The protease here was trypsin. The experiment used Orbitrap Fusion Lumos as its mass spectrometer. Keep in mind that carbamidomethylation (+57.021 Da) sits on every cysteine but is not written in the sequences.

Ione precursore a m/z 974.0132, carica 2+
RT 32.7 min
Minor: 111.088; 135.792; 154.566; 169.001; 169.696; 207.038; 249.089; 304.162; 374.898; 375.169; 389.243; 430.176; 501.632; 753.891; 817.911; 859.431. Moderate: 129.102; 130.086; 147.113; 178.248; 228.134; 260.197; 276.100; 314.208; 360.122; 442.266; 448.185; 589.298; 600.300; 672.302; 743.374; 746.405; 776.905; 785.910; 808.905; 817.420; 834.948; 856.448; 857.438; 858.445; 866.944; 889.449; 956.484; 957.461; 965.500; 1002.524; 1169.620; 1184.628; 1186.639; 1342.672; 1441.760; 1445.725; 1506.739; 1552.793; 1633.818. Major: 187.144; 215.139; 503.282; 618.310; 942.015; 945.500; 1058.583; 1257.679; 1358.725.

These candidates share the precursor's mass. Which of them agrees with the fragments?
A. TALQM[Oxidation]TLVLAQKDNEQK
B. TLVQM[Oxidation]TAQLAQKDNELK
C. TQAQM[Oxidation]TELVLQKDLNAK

B, namely TLVQM[Oxidation]TAQLAQKDNELK.

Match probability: 99%
Annotation: {"b2": 215.14, "y5": 618.31, "y4": 503.28, "y8": 945.50, "y12": 1358.73, "a2": 187.14, "y11": 1257.68, "p-CH4SO++": 942.02, "y9": 1058.58, "y6": 746.41, "y10": 1186.64, "y2": 260.20, "y14-NH3++": 808.91, "y10-NH3": 1169.62, "y1-H2O": 129.10, "internal VQ": 228.13, "y7-NH3 13C": 858.45, "y7-NH3": 857.44, "b3": 314.21, "y15++": 866.94, "y13-CH4SO": 1441.76, "b7-H2O": 743.37, "y15-CH4SO++": 834.95, "y5-H2O": 600.30, "y14++": 817.42, "y1": 147.11, "internal QM[Oxidation]": 276.10, "y7-H2O": 856.45, "p-NH3++": 965.50, "b9": 1002.52, "b5": 589.30, "b4": 442.27, "y14": 1633.82, "b8": 889.45, "internal QM[Oxidation]TA": 448.19, "y1-NH3": 130.09, "internal VQM[Oxidation]": 375.17, "internal M[Oxidation]T": 249.09, "y3": 389.24}